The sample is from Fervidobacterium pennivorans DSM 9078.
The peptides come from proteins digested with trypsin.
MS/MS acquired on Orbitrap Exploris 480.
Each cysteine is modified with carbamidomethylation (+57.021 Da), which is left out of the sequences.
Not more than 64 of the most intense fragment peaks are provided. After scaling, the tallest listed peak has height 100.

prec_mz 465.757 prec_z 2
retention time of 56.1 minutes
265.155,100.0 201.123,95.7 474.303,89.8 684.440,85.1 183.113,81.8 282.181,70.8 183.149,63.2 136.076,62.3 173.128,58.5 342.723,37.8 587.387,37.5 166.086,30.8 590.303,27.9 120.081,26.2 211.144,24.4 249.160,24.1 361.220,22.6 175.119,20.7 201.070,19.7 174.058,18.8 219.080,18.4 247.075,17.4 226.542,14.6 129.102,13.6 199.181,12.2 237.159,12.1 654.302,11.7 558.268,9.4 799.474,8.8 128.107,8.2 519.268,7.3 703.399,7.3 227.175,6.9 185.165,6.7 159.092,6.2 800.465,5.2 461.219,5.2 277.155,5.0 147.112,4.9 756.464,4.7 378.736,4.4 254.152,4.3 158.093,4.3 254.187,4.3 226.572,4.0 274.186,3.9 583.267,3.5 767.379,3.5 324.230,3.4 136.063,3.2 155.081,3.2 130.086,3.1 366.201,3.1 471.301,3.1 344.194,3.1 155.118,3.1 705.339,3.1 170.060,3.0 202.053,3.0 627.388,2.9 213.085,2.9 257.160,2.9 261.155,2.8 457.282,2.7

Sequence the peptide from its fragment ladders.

Since the precursor at m/z 465.757 has charge 2+, its neutral mass is 929.499 Da.

For the y series, read from the C-terminus and start from water plus a proton (19.018):
y1 175.119: +156.101 = R
y2 274.186: +99.067 = V
y3 361.220: +87.034 = S
y4 474.303: +113.083 = L/I
y5 587.387: +113.084 = L/I
y6 684.440: +97.053 = P
y7 799.474: +115.034 = D
The last y ion falls 131.03 short of MH+, which corresponds to M

MDPILSVR, calculated mass 929.500 Da, is the peptide that was matched. The mass differences alone cannot distinguish L from I.

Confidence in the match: 99%
What each peak is:
mz,ion
175.12,y1
274.19,y2
361.22,y3
474.30,y4
587.39,y5
684.44,y6
342.72,y6++
799.47,y7
247.08,b2
158.09,y1-NH3
257.16,y2-NH3
344.19,y3-NH3
219.08,a2
324.23,internal PIL